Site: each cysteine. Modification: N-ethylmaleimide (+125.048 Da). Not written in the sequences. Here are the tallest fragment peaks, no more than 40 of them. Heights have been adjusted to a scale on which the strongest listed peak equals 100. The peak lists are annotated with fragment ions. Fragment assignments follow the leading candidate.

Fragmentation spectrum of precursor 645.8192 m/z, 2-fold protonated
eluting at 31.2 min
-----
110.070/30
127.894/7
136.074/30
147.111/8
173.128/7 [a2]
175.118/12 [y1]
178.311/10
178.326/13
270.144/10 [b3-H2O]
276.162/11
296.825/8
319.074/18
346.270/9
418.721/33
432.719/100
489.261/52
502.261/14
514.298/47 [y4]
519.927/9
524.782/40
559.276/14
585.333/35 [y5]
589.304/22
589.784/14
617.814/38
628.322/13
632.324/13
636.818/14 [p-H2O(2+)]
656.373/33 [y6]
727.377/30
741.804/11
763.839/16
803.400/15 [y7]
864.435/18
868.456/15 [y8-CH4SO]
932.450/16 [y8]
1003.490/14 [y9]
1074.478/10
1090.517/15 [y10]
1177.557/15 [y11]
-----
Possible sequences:
- LSSAEM[+15.9949]AAPIER, secure, 99%
Formula: C53H91N15O20S; Mass error: -3.6 ppm; Matched intensity: 30%; Bond coverage: 9 of 11; Stretches of unproven order: P9-E11

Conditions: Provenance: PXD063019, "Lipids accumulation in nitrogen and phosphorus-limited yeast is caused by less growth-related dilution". Species in the dataset: Yarrowia lipolytica and Rhodotorula toruloides. Conditions of this sample: strain: IFO0880; material: cells; method: label-free data-dependent acquisition, Orbitrap Fusion Lumos. Proteolytic enzyme: trypsin. For these spectra the fragmentation method was HCD.